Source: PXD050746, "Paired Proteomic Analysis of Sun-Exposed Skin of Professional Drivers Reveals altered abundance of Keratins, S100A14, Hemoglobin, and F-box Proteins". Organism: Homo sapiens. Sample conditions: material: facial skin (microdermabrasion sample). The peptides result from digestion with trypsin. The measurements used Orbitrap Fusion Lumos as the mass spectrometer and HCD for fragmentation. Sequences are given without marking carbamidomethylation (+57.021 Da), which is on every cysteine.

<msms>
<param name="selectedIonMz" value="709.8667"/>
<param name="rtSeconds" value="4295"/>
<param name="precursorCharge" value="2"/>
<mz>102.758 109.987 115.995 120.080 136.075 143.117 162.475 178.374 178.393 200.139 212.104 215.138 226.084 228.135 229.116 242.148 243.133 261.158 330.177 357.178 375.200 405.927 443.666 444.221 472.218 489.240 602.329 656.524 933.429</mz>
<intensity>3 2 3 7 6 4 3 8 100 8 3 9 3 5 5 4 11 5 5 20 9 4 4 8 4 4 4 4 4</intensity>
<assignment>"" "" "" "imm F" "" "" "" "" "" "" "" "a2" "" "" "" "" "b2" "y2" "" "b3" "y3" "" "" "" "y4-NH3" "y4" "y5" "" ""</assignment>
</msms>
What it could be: {"LENLFEALNNKN": "99%"}
Molecular formula: C62H99N17O21
Share of listed intensity explained: 28%
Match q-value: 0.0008
From protein: Caspase-14 (CASP14, P31944)
Species: Homo sapiens
Measured neutral mass: 1417.719 Da
Peptide ends: one end was not made by the enzyme
Order taken from the database: L1-E2, L4-A7, K11-N12